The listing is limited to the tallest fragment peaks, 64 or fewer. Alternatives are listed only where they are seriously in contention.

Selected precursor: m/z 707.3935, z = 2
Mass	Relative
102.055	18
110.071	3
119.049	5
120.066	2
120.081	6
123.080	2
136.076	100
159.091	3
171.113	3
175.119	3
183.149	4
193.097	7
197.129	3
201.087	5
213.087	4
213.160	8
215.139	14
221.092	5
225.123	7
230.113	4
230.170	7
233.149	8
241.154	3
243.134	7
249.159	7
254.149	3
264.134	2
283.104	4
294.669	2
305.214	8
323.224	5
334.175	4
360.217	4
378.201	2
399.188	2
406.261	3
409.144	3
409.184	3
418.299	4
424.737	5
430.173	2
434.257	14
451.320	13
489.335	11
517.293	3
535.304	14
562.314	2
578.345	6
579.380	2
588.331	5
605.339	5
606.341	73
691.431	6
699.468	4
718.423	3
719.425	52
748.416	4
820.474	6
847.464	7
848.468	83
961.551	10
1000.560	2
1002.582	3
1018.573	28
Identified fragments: y1 = 120.07; y2 = 233.15; b1 = 434.26; b2 = 535.30; b3 = 606.34; b4 = 719.43; b5 = 848.47; b6 = 961.55; b7 = 1018.57; y1-H2O = 102.06; y2-H2O = 215.14; y3-H2O = 378.20; b2-H2O = 517.29; b3-H2O = 588.33; b7-H2O = 1000.56; a1 = 406.26; a3 = 578.35; a4 = 691.43; a5 = 820.47; internal-LG = 171.11; internal-GY-CO = 193.10; internal-GY = 221.09; internal-IE-H2O = 225.12; internal-IE = 243.13; internal-LGY = 334.18; imm(Y) = 136.08; whole tag = 305.21
Interpretation: [TMTpro]-ETAIELGYLT, probability 99%
Modified residues: a TMTpro tag on the N-terminus
Theoretical neutral mass: 1412.7724 Da
Explained intensity: 75%
Bonds covered: 9 of 9
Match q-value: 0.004
Source protein: Fumarate hydratase, mitochondrial (FH, P07954)
Residues: 484-493
Taxon: Homo sapiens
Termini: one end was not made by the enzyme

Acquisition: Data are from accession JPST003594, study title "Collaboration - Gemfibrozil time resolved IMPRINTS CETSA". The biological source of the sample is Homo sapiens. Recorded for this sample: strain: PC3; fraction: 5. The protein sample was treated with trypsin for digestion. Tandem mass spectra were obtained on Q Exactive by means of HCD fragmentation.